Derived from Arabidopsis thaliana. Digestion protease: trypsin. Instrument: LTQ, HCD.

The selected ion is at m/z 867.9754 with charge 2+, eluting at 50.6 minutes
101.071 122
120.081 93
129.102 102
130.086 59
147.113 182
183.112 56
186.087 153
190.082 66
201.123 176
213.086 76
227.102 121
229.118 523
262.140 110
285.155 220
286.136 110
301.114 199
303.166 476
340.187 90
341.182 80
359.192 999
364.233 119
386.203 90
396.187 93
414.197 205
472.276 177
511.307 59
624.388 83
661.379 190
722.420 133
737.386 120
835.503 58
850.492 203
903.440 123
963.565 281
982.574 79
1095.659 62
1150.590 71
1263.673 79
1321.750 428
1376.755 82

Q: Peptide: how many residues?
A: Length: 15 residues.

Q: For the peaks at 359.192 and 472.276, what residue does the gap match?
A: The interval measures 113.084 and matches leucine or isoleucine (L/I), residue mass 113.084.

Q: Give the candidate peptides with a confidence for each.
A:
1. LDGQPELFIHIIPDK: 99%

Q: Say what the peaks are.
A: 147.113 y1; 262.140 y2; 359.192 y3; 472.276 y4; 722.420 y6; 835.503 y7; 982.574 y8; 1095.659 y9; 1321.750 y11; 661.379 y11(2+); 229.118 b2; 286.136 b3; 414.197 b4; 1150.590 b10; 1263.673 b11; 1376.755 b12; 129.102 y1-H2O; 130.086 y1-NH3; 341.182 y3-H2O; 396.187 b4-H2O; 201.123 a2; 386.203 a4; 186.087 internal GQ; 213.086 internal PD; 227.102 internal PE; 301.114 internal DGQ; 340.187 internal PEL; 364.233 internal IHI; 101.071 Q immonium; 120.081 F immonium

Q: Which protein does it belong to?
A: Heat shock protein 90-2 (HSP90-2, P55737), residues 57 to 71; it is shared, with other genes numbering 10.

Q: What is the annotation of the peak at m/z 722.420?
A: The peak at m/z 722.420 is the ion y6, which here means the last 6 residues (HIIPDK), charge 1+.

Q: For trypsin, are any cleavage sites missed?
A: Count: 0.

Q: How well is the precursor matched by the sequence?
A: Using the theoretical m/z of 867.9749, one obtains an error of +0.6 ppm.